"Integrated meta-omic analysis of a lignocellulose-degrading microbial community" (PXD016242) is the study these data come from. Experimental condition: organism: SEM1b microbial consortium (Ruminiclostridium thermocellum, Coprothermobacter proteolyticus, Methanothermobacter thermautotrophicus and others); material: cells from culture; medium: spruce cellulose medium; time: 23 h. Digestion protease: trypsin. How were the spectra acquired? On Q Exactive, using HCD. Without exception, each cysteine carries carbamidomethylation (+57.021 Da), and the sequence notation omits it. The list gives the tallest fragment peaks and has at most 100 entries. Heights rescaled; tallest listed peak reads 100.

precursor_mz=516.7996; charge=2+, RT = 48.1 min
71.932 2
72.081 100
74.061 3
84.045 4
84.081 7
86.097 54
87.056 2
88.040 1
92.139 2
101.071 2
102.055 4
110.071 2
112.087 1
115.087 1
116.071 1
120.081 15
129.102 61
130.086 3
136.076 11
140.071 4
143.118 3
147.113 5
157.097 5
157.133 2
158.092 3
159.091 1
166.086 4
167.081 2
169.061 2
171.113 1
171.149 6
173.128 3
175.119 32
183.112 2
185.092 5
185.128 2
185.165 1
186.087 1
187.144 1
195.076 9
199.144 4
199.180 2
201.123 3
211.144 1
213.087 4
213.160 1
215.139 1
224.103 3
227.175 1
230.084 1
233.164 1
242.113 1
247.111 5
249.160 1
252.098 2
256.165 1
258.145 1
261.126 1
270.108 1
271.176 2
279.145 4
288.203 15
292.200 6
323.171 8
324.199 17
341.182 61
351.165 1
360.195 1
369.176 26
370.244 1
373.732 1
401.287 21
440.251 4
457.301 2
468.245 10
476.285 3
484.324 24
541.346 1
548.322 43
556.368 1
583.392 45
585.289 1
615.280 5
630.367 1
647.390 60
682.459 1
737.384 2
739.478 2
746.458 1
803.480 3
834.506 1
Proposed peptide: QTGVVM[Oxidation]LLR
P(correct): 0.99
Elemental formula: C44H81N13O13S
Theoretical neutral mass: 1031.5798 Da
Mass error: +4.7 ppm
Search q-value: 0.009
Neutral mass: 1031.585 Da
Residues the ladder does not order: Q1-T2
Identified fragments: imm V = 72.081, imm T = 74.061, imm Q-NH3 = 84.045, imm L/I = 86.097, a1 = 101.071, imm R-NH3 = 112.087, GV-CO internal = 129.102, GV internal = 157.097, y1-NH3 = 158.092, VV-CO internal = 171.149, y1 = 175.119, VV internal = 199.144, LL-CO internal = 199.180, b2-NH3 = 213.087, LL internal = 227.175, VM[Oxidation] internal = 247.111, GVV internal = 256.165, TGV internal = 258.145, M[Oxidation]L internal = 261.126, b3-NH3 = 270.108, y2-NH3 = 271.176, y2 = 288.203, y5-CH4SO^2 = 292.200, y5^2 = 324.199, VM[Oxidation]L internal = 360.195, b4-NH3 = 369.176, y6^2 = 373.732, y3 = 401.287, b5-NH3 = 468.245, y4-CH4SO = 484.324, y4 = 548.322, y5-CH4SO = 583.392, b6-NH3 = 615.280, y5-NH3 = 630.367, y5 = 647.390, y6-CH4SO = 682.459, y7-CH4SO = 739.478, y6 = 746.458, y7 = 803.480